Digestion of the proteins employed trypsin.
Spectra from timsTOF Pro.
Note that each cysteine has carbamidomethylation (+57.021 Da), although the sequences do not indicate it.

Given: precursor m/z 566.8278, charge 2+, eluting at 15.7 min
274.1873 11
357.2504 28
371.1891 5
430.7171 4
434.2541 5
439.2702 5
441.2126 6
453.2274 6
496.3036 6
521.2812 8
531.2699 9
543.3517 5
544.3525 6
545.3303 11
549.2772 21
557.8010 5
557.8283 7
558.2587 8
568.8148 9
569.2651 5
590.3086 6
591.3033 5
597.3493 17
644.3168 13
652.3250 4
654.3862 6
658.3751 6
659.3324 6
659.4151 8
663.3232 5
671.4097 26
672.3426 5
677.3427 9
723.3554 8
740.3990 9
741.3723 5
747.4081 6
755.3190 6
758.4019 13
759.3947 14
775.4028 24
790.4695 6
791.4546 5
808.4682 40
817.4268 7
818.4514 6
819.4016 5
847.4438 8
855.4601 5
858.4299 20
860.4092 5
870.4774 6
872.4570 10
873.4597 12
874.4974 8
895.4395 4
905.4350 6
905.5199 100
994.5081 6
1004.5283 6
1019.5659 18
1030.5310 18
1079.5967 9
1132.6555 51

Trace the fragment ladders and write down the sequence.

The precursor m/z of 566.8278 at charge 2+ translates to a neutral mass of 1131.641 Da.

Take water plus a proton (19.018) as the start and read the y series from the C-terminus:
y 357.2504: +338.2326 = an unread stretch
y 543.3517: +186.1013 = a gap that may be S + V (this step gives no order)
y 671.4097: +128.0580 = Q
y 808.4682: +137.0585 = H
y 905.5199: +97.0517 = P
y 1019.5659: +114.0460 = N
MH+ exceeds the last y ion by 113.08, corresponding to L/I

b series | from N-terminus | start H+ (1.007):
b 590.3086: +589.3013 = an unread stretch
b 677.3427: +87.0341 = S
b 873.4597: +196.1170 = a gap that may be P + V (this step gives no order)
End of the b ladder to MH+ - H2O: 241.18 = a gap that may be K + L/I (this step gives no order)

Between the cleavages of b 677.3427 and y 357.2504, by the precursor mass: 99.06 = V
Between the cleavages of b 873.4597 and y 357.2504, by the precursor mass: 97.05 = P

Result: LNPHQSVP{241.18}, incomplete where a mass is shown. Any L could be I.

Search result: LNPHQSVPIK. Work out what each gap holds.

241.18 Da is IK, whose residues add up to 241.179.
Whole peptide: calculated 1131.640 Da, measured 1131.641.

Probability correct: 99%
Interpreted peaks:
357.25  y3
543.35  y5
671.41  y6
808.47  y7
905.52  y8
1019.57  y9
590.31  b5
677.34  b6
873.46  b8
654.39  y6-17
659.33  b6-18
758.40  b7-18
557.83  p-18^2
1132.66  p
549.28  internal PHQSV